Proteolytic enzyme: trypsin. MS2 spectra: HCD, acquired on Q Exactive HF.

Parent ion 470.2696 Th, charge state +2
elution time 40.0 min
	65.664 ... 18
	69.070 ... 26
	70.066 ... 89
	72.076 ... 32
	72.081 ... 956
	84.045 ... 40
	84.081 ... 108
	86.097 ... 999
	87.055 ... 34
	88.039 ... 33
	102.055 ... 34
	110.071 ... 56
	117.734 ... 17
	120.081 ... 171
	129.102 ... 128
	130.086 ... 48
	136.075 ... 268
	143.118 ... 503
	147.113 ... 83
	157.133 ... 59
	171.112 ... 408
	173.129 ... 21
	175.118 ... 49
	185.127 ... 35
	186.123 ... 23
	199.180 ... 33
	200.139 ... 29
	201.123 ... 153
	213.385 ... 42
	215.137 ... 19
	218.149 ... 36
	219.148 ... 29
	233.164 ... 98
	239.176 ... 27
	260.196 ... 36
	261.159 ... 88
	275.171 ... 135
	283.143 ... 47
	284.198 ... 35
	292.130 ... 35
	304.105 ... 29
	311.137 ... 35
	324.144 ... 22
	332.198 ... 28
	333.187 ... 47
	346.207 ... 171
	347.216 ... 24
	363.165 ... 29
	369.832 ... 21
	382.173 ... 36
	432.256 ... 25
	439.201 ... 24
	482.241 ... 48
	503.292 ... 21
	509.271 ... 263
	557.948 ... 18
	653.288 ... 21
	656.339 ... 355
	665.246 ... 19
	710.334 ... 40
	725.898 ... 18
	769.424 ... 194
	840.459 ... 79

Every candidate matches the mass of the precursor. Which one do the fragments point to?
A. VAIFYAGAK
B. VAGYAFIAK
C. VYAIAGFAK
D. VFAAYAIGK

Select A (VAIFYAGAK). b and y ion matches: 10 for A, 6 for B, 3 for C and 2 for D.

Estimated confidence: firm, 99%
Peak assignments: y(1) = 147.11, y(2) = 218.15, y(3) = 275.17, y(4) = 346.21, y(5) = 509.27, y(6) = 656.34, y(7) = 769.42, y(8) = 840.46, b(2) = 171.11, b(3) = 284.20, y(1)-H2O = 129.10, y(1)-NH3 = 130.09, y(2)-H2O = 200.14, y(2)-NH3 = 201.12, a(2) = 143.12, AI-CO internal = 157.13, AI internal = 185.13, IF-CO internal = 233.16, IF internal = 261.16, FY-CO internal = 283.14, YAG internal = 292.13, FY internal = 311.14, AIF internal = 332.20, YAGA internal = 363.17, FYA internal = 382.17, imm V = 72.08, imm K-NH3 = 84.08, imm L/I = 86.10, imm F = 120.08, imm Y = 136.08